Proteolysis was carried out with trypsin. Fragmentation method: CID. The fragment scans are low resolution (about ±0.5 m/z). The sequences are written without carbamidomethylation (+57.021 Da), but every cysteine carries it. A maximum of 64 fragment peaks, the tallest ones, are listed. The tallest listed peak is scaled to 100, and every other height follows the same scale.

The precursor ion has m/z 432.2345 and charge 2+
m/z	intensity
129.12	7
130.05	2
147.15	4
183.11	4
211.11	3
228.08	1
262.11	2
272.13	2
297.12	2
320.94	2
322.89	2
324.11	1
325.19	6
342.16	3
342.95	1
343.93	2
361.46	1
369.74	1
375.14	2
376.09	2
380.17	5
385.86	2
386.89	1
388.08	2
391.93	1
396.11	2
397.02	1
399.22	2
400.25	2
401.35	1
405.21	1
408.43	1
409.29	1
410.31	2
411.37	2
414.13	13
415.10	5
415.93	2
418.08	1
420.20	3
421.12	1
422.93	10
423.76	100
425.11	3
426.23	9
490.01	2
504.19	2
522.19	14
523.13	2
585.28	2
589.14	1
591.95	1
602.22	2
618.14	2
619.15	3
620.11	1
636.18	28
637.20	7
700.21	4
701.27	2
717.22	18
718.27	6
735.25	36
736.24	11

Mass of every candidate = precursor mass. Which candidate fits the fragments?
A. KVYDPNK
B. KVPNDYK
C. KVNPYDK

(C)

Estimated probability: 99%
What each peak is: y6 at 735.25, y5 at 636.18, b6 at 717.22, y4 at 522.19, y6+i at 736.24, prec-H2O²⁺ at 422.93, y5+i at 637.20, b3-NH3 at 325.19, b6-NH3 at 700.21, y1 at 147.15, b3 at 342.16, b2-NH3 at 211.11, y3 at 425.11, y5-NH3 at 619.15, y4+i at 523.13, y2 at 262.11, b5 at 602.22, y4-H2O at 504.19, b6-NH3+i at 701.27, y5-NH3+i at 620.11